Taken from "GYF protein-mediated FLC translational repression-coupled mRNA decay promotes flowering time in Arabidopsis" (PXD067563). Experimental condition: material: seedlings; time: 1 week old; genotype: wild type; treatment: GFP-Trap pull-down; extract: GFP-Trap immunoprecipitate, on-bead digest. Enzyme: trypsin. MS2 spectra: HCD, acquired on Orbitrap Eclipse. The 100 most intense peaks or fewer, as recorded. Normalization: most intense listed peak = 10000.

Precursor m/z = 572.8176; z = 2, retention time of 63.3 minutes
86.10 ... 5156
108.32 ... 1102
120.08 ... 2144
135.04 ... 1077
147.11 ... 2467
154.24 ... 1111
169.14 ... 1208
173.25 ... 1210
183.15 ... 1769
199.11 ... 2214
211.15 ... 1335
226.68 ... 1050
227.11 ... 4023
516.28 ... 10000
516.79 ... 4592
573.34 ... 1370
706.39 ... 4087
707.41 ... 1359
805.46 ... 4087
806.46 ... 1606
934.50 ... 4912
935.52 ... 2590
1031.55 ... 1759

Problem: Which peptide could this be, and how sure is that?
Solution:
  LPEVSLDMLK	very high

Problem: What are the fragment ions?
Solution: 147.11 -> y1+, 706.39 -> y6+, 805.46 -> y7+, 934.50 -> y8+, 516.28 -> y9++, 211.15 -> b2+, 183.15 -> a2+, 199.11 -> internal PE-CO, 227.11 -> internal PE, 86.10 -> imm L/I, 516.79 -> y9++ isotope, 806.46 -> y7+ isotope

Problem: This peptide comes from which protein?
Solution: Bidirectional sugar transporter SWEET11 (SWEET11, Q9SMM5), residues 233 to 242.